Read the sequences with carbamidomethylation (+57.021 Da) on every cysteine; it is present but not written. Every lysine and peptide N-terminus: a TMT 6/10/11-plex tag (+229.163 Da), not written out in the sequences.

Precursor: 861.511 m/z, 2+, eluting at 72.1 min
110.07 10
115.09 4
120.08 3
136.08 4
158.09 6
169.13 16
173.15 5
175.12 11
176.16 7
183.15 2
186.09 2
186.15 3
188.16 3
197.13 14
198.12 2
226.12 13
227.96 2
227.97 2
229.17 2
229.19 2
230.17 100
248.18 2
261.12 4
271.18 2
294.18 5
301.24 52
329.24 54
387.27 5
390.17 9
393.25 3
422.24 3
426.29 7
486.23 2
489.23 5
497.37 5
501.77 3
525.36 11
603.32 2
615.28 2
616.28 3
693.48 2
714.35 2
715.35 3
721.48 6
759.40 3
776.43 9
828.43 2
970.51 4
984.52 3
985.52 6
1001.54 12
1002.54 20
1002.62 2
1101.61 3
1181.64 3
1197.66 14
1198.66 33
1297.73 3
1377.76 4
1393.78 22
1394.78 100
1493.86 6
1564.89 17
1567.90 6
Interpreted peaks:
175.12 → y1 +R
387.27 → y3 +VI
776.43 → y6 +PYE
1001.54 → y8 +PQ
1197.66 → y10 +PV
1393.78 → y12 +PV
329.24 → b1 +V
426.29 → b2 +P
525.36 → b3 +V
721.48 → b5 +PV
158.09 → y1-NH3
271.18 → y2-NH3
759.40 → y6-NH3
984.52 → y8-NH3
301.24 → a1
497.37 → a3
693.48 → a5
294.18 → internal PVP
390.17 → internal PYE
393.25 → internal PVPV
422.24 → internal PVPQ
486.23 → internal PQPY
489.23 → internal PYEV
615.28 → internal PQPYE
714.35 → internal PQPYEV
136.08 → Y immonium
230.17 → cleaved tag
Suggested sequence: VPVPVPQPYEVIR, probability 99%
Calculated monoisotopic mass: 1721.0079 Da
Share of listed intensity explained: 53%
Cleavages seen: 7 of 12
Protein match: HL02234p (Vajk3, Q9V3Z9)
Location: 170-182
Protein's organism: Drosophila melanogaster
Residues whose order the peaks leave open: P4-V5, P6-Q7, P8-E10, V11-I12

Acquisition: Sample: Drosophila melanogaster. Experimental condition: material: embryos; time: 18-24 h after egg laying; extract: anti-HA immunoprecipitation; mixed conditions: BRWD3-HA IP and Oregon-R control IP, 3 replicates each. Enzymatic digestion was performed using trypsin. Spectra were recorded on Orbitrap Fusion using HCD fragmentation.